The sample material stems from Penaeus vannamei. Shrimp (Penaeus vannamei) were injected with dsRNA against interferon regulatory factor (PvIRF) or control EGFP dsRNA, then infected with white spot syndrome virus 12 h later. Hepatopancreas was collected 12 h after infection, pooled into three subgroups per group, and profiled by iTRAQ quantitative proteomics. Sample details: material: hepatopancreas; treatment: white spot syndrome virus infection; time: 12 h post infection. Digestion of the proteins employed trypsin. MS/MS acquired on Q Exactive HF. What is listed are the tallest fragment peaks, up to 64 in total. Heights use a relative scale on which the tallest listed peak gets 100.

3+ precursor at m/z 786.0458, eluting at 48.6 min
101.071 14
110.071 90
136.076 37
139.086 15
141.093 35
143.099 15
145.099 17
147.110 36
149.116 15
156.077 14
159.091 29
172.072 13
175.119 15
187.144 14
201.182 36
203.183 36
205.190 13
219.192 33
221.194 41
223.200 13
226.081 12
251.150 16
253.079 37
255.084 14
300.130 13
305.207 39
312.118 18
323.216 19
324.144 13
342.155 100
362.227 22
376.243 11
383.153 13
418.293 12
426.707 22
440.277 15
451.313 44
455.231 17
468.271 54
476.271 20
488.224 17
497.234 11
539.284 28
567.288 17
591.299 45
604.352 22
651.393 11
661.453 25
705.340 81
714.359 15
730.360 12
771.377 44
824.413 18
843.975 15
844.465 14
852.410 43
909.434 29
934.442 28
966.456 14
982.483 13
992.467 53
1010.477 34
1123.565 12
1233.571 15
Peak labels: 342.16 y2, 110.07 immonium H, 705.34 b4, 992.47 b7-H2O, 591.30 b3, 771.38 y7, 852.41 b5, 136.08 immonium Y, 1010.48 b7, 909.43 b6, 159.09 immonium W, 934.44 y8, 476.27 b2, 824.41 a5, 455.23 y3, 251.15 int(LH), 1233.57 y11, 714.36 y6, 101.07 immonium Q, 324.14 y2-H2O, 172.07 int(GN), 300.13 int(GNQ), 982.48 a7, 1123.57 b8
Ranked matches:
  (+304.21)-GNDNFGTLGNQYGGTTLHW (99%)
Modified residues: an iTRAQ 8-plex tag on the N-terminus
Formula: C97[13C]7H150N29[15N]O33
Calculated mass: 2355.1187 Da
Error: -1.3 ppm
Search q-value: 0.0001
Neutral mass: 2355.116 Da
Specificity: one end was not made by the enzyme
Residues the ladder does not order: G1-N2, G9-Q11, G14-T16, H18-W19